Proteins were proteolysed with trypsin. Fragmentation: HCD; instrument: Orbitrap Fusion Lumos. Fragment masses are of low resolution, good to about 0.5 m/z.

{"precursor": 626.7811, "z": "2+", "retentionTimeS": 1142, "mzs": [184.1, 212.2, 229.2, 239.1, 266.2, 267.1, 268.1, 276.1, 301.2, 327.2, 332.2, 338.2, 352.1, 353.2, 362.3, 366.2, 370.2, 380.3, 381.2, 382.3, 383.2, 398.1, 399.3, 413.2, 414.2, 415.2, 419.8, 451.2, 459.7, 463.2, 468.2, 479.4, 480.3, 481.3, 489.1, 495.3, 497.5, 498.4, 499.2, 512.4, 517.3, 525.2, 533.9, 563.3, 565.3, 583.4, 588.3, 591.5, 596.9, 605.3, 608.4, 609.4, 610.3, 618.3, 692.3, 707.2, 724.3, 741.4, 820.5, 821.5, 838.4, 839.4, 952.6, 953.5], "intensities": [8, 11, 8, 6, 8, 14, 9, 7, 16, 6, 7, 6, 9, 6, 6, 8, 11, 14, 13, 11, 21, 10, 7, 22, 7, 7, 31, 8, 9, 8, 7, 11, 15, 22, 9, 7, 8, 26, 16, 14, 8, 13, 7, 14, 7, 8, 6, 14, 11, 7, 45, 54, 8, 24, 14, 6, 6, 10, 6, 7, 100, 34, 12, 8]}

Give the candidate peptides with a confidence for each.
ADNNPNDVHEK
Estimated probability: 0.99
Competing matches: n/a

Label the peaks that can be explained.
276.1 y2, 301.2 b3, 398.1 b4-NH3, 413.2 y3, 414.2 y3 iso1, 415.2 b4, 419.8 y7++, 512.4 y4, 533.9 y9++, 591.5 y10++, 608.4 b6-H2O, 609.4 b6-NH3 or y5-H2O, 741.4 y6, 820.5 y7-H2O, 821.5 y7-NH3, 838.4 y7, 839.4 y7 iso1, 952.6 y8, 953.5 y8 iso1

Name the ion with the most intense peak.
m/z 838.4, ion y7, the last 7 residues (PNDVHEK), charge 1+.